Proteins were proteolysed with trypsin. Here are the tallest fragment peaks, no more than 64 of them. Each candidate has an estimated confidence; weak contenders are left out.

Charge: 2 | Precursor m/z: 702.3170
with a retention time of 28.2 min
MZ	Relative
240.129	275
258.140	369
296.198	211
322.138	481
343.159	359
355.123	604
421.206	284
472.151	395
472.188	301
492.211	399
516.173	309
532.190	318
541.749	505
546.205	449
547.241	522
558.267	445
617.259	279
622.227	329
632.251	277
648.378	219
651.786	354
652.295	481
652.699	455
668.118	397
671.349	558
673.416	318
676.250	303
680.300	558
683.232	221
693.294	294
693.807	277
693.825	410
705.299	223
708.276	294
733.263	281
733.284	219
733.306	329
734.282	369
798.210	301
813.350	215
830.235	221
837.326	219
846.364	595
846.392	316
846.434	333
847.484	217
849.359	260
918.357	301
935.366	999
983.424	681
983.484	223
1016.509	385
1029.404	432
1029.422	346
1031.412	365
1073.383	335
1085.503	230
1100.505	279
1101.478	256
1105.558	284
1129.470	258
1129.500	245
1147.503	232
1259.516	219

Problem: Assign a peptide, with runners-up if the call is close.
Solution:
1) TGYVHIY[+79.9663]DVEK 99%

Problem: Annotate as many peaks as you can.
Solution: 733.28: y5; 846.36: y6; 983.42: y7; 492.21: y7^2+; 541.75: y8^2+; 651.79: y10^2+; 322.14: b3; 421.21: b4; 558.27: b5; 671.35: b6; 1029.40: b8; 258.14: y2-H2O; 693.81: precursor-NH3^2+

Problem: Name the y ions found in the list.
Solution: y5, y6, y7, y8 and y10.

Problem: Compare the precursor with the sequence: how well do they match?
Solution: +1.7 ppm, based on a calculated m/z of 702.3158.